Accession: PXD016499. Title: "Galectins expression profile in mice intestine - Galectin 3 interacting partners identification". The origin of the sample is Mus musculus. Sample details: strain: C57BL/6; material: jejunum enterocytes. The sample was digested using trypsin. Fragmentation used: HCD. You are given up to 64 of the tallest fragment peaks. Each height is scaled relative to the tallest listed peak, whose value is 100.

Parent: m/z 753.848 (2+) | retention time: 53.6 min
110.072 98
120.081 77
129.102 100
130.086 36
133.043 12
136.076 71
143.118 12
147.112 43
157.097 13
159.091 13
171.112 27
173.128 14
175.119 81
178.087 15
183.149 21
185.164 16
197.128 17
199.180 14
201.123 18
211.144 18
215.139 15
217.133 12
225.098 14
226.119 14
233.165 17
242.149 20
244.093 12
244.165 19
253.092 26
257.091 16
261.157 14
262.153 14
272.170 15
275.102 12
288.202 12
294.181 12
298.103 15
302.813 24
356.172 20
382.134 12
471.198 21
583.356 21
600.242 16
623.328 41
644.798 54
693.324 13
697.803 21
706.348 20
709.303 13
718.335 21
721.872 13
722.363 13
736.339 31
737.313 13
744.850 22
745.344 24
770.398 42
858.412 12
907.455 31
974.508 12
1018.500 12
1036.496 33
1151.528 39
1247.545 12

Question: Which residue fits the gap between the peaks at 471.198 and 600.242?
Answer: Measured gap 129.044 versus residue mass 129.043: a match to glutamate (E).

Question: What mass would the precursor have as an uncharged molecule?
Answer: Neutral mass = 2 × (m/z − 1.00728) = 1505.681 Da.

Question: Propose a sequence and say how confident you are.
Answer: AFHDEHFGPFFR (almost certain, 99%)

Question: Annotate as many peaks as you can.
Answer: [(110.072, "H immonium"), (120.081, "F immonium"), (175.119, "y1"), (225.098, "internal HD-CO"), (253.092, "internal HD"), (356.172, "b3"), (382.134, "internal HDE"), (471.198, "b4"), (600.242, "b5"), (623.328, "y5"), (644.798, "y10++"), (718.335, "y11++"), (744.850, "prec-H2O++"), (745.344, "prec-NH3++"), (770.398, "y6"), (907.455, "y7"), (1018.500, "y8-H2O"), (1036.496, "y8"), (1151.528, "y9")]

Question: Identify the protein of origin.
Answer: NPC1-like intracellular cholesterol transporter 1 (Npc1l1, Q6T3U4), residues 395 to 406.

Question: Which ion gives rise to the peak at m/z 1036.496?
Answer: m/z 1036.496 represents y8, namely the last 8 residues (EHFGPFFR), charge 1+.

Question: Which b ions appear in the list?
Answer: b3, b4 and b5.